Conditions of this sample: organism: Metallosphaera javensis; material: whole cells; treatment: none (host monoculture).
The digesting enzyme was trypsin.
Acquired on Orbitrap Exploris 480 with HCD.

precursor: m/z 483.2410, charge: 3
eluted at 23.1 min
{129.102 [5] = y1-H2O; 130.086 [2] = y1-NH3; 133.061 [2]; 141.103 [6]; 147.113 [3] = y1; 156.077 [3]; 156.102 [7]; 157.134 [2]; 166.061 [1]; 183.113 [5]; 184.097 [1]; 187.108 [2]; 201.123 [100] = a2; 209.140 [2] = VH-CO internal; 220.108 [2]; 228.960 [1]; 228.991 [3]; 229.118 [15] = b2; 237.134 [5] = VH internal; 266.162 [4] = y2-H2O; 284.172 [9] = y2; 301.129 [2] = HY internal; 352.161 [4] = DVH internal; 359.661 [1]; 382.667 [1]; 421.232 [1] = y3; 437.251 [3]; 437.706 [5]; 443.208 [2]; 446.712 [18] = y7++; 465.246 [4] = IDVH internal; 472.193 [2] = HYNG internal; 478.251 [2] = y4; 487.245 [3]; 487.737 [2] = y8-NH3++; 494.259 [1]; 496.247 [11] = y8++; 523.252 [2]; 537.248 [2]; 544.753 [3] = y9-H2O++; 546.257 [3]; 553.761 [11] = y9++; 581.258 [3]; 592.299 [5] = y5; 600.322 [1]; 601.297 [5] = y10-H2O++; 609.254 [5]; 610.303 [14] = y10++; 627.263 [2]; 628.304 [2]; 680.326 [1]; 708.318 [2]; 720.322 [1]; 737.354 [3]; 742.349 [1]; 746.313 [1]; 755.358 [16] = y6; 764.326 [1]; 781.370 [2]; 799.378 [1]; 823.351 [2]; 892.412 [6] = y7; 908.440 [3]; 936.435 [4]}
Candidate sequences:
  DIIDVHYNGHHK (prob. 0.99)
Mods: none
Chemical formula: C64H94N20O19
Matched intensity: 73%
Cleavages seen: 10 of 11
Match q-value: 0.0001
Observed mass: 1446.701 Da
Stretches of unproven order: D1-I2